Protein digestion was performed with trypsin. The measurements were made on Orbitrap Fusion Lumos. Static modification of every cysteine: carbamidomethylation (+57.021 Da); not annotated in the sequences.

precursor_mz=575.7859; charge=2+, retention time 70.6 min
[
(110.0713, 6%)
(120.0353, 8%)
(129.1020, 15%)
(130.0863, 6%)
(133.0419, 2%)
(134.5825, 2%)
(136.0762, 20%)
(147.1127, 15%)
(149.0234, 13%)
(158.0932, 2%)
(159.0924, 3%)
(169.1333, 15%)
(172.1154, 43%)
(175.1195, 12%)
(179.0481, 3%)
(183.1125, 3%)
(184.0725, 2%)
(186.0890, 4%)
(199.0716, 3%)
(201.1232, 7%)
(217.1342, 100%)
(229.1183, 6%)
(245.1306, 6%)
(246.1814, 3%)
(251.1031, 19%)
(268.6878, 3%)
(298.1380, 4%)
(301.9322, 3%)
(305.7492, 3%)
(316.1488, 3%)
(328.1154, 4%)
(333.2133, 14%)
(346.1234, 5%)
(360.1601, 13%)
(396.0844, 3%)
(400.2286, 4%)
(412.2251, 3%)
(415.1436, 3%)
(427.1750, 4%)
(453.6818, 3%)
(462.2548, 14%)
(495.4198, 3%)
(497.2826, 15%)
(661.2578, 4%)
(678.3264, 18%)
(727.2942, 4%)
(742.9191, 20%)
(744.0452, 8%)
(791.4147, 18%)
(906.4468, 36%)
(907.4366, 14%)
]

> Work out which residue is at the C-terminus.
That is lysine (K).

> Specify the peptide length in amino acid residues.
Residues: 10.

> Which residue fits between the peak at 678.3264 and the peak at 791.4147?
The spacing comes out at 113.0883. That corresponds to leucine or isoleucine (L/I), residue mass 113.0841.

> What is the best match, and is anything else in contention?
* MIDLSEESVK (99%)

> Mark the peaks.
| m/z | ion |
|---|---|
| 129.1020 | y1-18 |
| 130.0863 | y1-17 |
| 147.1127 | y1 |
| 183.1125 | internal-LS-18 |
| 201.1232 | internal-LS |
| 217.1342 | a2 |
| 229.1183 | internal-ID |
| 245.1306 | b2 |
| 246.1814 | y2 |
| 298.1380 | internal-DLS-18 |
| 316.1488 | internal-DLS |
| 328.1154 | internal-SEE-18 |
| 333.2133 | y3 |
| 346.1234 | internal-SEE |
| 360.1601 | b3 |
| 462.2548 | y4 |
| 678.3264 | y6 |
| 791.4147 | y7 |
| 906.4468 | y8 |